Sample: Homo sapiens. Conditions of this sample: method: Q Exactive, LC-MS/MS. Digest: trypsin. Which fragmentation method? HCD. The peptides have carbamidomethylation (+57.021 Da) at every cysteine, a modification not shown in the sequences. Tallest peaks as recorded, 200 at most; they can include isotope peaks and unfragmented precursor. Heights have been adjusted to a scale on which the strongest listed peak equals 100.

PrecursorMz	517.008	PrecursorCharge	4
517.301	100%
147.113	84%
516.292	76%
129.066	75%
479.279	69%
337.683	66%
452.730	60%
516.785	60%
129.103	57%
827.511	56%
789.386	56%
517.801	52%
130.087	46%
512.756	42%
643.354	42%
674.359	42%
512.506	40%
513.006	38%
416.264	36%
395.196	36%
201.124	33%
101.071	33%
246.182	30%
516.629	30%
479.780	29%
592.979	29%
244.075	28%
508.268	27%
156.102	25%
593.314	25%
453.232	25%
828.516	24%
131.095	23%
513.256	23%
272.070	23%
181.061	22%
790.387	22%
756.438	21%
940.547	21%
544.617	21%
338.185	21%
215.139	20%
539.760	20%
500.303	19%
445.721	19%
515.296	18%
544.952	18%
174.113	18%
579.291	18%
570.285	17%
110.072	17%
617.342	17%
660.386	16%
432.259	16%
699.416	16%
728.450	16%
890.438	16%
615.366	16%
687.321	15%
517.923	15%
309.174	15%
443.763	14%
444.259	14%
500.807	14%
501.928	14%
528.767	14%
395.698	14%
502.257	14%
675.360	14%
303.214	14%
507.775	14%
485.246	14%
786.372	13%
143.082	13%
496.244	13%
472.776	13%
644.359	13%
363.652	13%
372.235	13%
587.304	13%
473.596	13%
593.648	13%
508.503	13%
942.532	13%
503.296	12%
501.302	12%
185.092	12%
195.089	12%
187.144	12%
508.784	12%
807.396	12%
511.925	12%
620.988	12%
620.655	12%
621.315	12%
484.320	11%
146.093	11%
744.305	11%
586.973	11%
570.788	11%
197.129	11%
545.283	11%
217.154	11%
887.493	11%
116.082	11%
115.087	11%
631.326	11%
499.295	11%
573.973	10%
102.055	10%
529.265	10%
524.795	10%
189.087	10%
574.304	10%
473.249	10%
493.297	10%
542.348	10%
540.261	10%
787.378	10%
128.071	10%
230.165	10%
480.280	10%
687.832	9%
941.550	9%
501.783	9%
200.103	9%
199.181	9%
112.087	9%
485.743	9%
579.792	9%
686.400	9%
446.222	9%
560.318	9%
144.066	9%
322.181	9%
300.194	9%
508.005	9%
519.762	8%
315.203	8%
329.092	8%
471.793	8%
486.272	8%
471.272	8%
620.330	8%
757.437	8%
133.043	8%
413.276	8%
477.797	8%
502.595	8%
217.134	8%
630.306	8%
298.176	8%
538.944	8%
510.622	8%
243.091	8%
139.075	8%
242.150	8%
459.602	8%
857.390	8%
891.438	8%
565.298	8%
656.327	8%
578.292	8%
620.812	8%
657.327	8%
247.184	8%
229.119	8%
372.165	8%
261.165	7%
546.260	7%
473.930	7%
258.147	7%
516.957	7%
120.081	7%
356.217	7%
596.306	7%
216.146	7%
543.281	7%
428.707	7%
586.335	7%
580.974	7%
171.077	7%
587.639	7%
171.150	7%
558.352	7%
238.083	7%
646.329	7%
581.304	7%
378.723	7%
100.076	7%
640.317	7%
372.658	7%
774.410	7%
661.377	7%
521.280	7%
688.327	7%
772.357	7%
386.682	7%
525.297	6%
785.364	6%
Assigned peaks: y1 147.11, y2 303.21, y3 432.26, y4 560.32, y5 617.34, y5++ 309.17, y6 674.36, y6++ 337.68, y7 789.39, y7++ 395.20, y8 890.44, y8++ 445.72, y9++ 496.24, y10++ 539.76, y11++ 596.31, y14+++ 521.28, y16+++ 573.97, y17+++ 592.98, y18+++ 646.33, y1-H2O 129.10, y1-NH3 130.09, y7-NH3 772.36, y7-NH3++ 386.68, b2-NH3 272.07, b3-NH3 329.09, b7-NH3 744.31, b7-H2O++ 372.17, b7-NH3++ 372.66, b8-NH3 857.39, b8-H2O++ 428.71, b9-H2O++ 485.25, b10-H2O++ 528.77, b11-H2O++ 579.29, b12-NH3++ 630.31, a1 101.07, p-H2O++++ 512.51, p-NH3++++ 512.76, E immonium 102.06, R-NH3 immonium 112.09, C(cam) immonium 133.04, y6++ M+1 338.19, y7++ M+1 395.70, y8++ M+1 446.22, b9-H2O++ M+1 485.74, p-NH3++++ M+1 513.01, p-NH3++++ M+2 513.26, b10-H2O++ M+1 529.27, y10++ M+1 540.26, y16+++ M+1 574.30, b11-H2O++ M+1 579.79, y17+++ M+1 593.31, y17+++ M+2 593.65, y6 M+1 675.36, y7 M+1 790.39, y8 M+1 891.44
Candidate peptides: {"QCGGTTRIISTTN[Deamidated]GGQERK": 0.99}
Mods: deamidation on N13
Chemical formula: C81H141N29O32S
Protein: Amine oxidase [flavin-containing] B (MAOB, P27338)
Organism: Homo sapiens
Measured neutral mass: 2064.003 Da
Stretches of unproven order: G4-T5, T6-I8